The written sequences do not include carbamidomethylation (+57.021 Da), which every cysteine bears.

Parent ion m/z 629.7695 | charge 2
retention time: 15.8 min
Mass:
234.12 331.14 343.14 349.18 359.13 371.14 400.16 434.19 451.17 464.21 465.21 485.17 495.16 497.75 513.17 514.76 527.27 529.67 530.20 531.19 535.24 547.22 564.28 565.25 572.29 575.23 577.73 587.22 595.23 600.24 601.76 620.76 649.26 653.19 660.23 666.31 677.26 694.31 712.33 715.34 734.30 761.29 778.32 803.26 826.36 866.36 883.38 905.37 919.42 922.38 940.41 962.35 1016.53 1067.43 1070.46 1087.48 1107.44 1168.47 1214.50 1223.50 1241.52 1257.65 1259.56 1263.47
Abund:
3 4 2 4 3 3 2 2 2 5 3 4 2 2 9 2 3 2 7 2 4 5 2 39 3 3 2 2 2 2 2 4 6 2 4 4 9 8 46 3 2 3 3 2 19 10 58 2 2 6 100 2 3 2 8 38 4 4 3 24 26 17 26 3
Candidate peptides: {"GNFGGNFTDSSR": "high, 99%"}
Modified residues: none
Molecular formula: C52H75N17O20
Monoisotopic mass: 1257.5374 Da
Mass error: -10.3 ppm
Matched intensity: 64%
From protein: LysM domain-containing protein (PDIGIT_LOCUS6030, A0A9W4UDN1)
Organism: Periconia digitata
Peak labels: 349.18 -> y3, 464.21 -> y4, 565.25 -> y5, 712.33 -> y6, 826.36 -> y7, 883.38 -> y8, 940.41 -> y9, 1087.48 -> y10, 547.22 -> b6, 694.31 -> y6-18, 866.36 -> y8-17, 922.38 -> y9-18, 1070.46 -> y10-17, 535.24 -> y10-18^2+, 359.13 -> b4-17, 530.20 -> b6-17, 677.26 -> b7-17, 778.32 -> b8-17, 620.76 -> prec-18^2+

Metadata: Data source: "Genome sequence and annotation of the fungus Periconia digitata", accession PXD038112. Source organism: Periconia digitata. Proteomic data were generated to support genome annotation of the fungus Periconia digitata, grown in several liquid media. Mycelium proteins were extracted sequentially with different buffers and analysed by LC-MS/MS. Experimental condition: strain: Y3 (CNCM I-4278); material: mycelium. The proteins underwent trypsin digestion. Acquisition was done on timsTOF Pro.